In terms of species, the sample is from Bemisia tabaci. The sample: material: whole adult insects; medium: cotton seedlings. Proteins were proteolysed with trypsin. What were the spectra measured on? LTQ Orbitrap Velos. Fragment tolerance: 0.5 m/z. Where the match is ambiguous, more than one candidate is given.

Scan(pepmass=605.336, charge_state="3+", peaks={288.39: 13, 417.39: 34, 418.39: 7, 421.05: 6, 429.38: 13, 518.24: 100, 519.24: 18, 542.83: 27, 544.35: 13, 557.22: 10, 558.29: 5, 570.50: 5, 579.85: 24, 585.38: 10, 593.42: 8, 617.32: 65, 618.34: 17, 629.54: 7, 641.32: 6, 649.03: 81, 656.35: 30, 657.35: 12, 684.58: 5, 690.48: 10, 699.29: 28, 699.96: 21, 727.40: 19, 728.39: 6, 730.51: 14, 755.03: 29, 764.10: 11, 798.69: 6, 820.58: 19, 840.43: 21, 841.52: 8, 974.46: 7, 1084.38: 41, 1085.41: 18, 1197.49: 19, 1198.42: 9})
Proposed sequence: ISEVQVALDELVTELR
Est. probability: 0.99
Other candidates: none found
Elemental formula: C79H136N20O28 | Bonds covered: 11 of 15 | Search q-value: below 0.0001 | Organism: Bemisia tabaci | Observed mass: 1812.986 Da | Stretches of unproven order: I1-V4, D9-E10
Fragment matches: [(288.39, "y2"), (417.39, "y3"), (418.39, "y3 isotope"), (421.05, "b8 2+"), (429.38, "b4"), (518.24, "y4"), (519.24, "y4 isotope"), (542.83, "b10 2+"), (544.35, "y9 2+"), (557.22, "b5"), (579.85, "y10 2+"), (617.32, "y5"), (618.34, "y5 isotope"), (629.54, "y11 2+"), (649.03, "b12 2+"), (656.35, "b6"), (657.35, "b6 isotope"), (684.58, "y12-H2O 2+"), (690.48, "b13-H2O 2+"), (699.29, "b13 2+ or a7"), (727.40, "b7"), (728.39, "b7 isotope"), (730.51, "y6"), (755.03, "b14-H2O 2+"), (764.10, "b14 2+"), (798.69, "y14-H2O 2+"), (820.58, "b15 2+"), (840.43, "b8"), (841.52, "b8 isotope"), (974.46, "y8"), (1084.38, "b10"), (1085.41, "b10 isotope"), (1197.49, "b11"), (1198.42, "b11 isotope")]